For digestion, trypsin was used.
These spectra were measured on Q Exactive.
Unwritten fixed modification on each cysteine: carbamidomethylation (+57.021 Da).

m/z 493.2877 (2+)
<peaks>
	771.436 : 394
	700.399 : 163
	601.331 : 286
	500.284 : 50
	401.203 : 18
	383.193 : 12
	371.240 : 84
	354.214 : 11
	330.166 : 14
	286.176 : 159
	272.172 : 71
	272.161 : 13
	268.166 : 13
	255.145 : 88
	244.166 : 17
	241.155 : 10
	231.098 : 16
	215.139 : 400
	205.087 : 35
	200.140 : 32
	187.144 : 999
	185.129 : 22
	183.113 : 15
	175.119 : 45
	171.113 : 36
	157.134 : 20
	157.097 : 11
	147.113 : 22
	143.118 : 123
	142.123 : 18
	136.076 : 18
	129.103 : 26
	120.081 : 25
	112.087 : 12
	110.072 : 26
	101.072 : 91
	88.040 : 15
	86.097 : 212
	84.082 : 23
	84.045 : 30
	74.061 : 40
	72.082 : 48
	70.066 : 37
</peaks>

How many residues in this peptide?
9 amino acid residues.

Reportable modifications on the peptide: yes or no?
No, there is none to report.

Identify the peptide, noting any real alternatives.
TLAVTEVPR
Assignment confidence: 99%

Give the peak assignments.
  70.066 immonium P
  72.082 immonium V
  74.061 a1
  84.045 immonium E-H2O
  86.097 immonium L/I
  112.087 immonium R-NH3
  143.118 int(AV-CO)
  157.134 int(LA-CO)
  171.113 int(AV)
  175.119 y1
  185.129 int(LA)
  187.144 a2
  215.139 b2
  231.098 int(TE)
  255.145 y2-NH3
  268.166 b3-H2O
  272.161 int(AVT)
  272.172 y2
  286.176 b3
  330.166 int(VTE)
  354.214 y3-NH3
  371.240 y3
  401.203 int(AVTE)
  500.284 y4
  601.331 y5
  700.399 y6
  771.436 y7

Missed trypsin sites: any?
Missed cleavages: none.

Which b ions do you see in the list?
b2 and b3.

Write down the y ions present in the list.
y1, y2, y3, y4, y5, y6 and y7.

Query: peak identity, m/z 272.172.
m/z 272.172 represents y2, namely the last 2 residues (PR), charge 1+.